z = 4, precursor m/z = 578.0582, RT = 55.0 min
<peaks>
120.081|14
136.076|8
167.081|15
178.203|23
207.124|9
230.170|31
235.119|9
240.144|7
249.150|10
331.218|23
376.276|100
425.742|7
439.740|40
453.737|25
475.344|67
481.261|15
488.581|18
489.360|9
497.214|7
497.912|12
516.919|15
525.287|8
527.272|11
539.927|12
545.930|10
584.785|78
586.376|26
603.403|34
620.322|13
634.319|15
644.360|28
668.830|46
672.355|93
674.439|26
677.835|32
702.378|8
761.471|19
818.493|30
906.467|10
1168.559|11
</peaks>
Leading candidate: (tmt)-TYFQHFDVSHGSAQVK(tmt) (75%); else none of these (25%)
Identified fragments: immonium F (120.081), immonium Y (136.076), tag ion (230.170), b1 (331.218), y1 (376.276), b5++ (453.737), y2 (475.344), b10+++ (497.912), b11+++ (516.919), b6++ (527.272), b12+++ (545.930), b7++ (584.785), y3-NH3 (586.376), y3 (603.403), b8++ (634.319), b9-H2O++ (668.830), y4 (674.439), b9++ (677.835), y11++ (702.378), y5 (761.471), y6 (818.493), b5 (906.467), b7 (1168.559)

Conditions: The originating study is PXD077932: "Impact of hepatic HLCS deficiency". Sample: Mus musculus. The sample: run type: fraction series; material: liver; genotype: Hlcs floxed; time: 24 h fasted; tmt mix: eGFP-injected control and iCre-injected Hlcs liver knockout; fraction: 9. The sample was digested using trypsin. Fragmentation by HCD; spectra measured on Orbitrap Fusion Lumos.